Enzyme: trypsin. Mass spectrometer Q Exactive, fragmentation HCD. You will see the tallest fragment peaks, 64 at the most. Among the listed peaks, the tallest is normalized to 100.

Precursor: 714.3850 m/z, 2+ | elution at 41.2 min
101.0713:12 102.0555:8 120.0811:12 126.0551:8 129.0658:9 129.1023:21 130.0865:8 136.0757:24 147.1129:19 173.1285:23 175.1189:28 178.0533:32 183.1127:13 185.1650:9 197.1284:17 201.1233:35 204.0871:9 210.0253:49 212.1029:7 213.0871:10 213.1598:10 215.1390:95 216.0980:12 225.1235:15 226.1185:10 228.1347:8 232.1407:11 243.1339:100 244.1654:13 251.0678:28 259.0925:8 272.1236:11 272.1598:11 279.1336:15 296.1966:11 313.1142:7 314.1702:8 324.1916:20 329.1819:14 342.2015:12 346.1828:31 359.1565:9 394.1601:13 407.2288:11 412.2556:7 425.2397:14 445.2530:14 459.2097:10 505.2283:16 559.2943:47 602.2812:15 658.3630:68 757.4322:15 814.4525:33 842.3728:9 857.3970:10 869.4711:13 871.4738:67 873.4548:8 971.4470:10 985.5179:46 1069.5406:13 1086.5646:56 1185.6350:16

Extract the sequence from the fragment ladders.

For precursor m/z 714.3850 and charge 2+: neutral mass 1426.755 Da.

Start at 19.018 (water plus a proton) and follow the y series from the C-terminus:
y1 175.1189: +156.1011 = R
y2 232.1407: +57.0218 = G
y3 346.1828: +114.0421 = N
y4 445.2530: +99.0702 = V
y5 559.2943: +114.0413 = N
y6 658.3630: +99.0687 = V
y7 757.4322: +99.0692 = V
y8 814.4525: +57.0203 = G
y9 871.4738: +57.0213 = G
y10 985.5179: +114.0441 = N
y11 1086.5646: +101.0467 = T
y12 1185.6350: +99.0704 = V
Step from the final y ion to the whole peptide (MH+): 242.13 = a gap that fits E + L/I, or K + N (order open)

We read the b series from the N-terminus, starting from a proton (1.007):
b2 243.1339: +242.1266 = a gap that fits E + L/I, or K + N (order open)
b3 342.2015: +99.0676 = V
b 869.4711: +527.2696 = residues not identified by this step

Sequence with mass gaps: <gap 242.1266>VTNGGVVNVNGR.

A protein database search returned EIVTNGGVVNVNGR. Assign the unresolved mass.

242.1266 Da is EI, whose residues add up to 242.127.
The peptide's calculated mass is 1426.753 Da.

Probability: 99%
Explained peaks:
  102.0555 a1
  173.1285 internal-VT-CO
  175.1189 y1
  183.1127 internal-VT-H2O
  185.1650 internal-IV-CO
  201.1233 internal-VT
  213.1598 internal-IV
  215.1390 a2
  216.0980 internal-TN
  225.1235 b2-H2O
  232.1407 y2
  243.1339 b2
  324.1916 b3-H2O
  342.2015 b3
  346.1828 y3
  412.2556 internal-VVNV
  425.2397 b4-H2O
  445.2530 y4
  559.2943 y5
  658.3630 y6
  757.4322 y7
  814.4525 y8
  869.4711 b9
  871.4738 y9
  985.5179 y10
  1069.5406 y11-NH3
  1086.5646 y11
  1185.6350 y12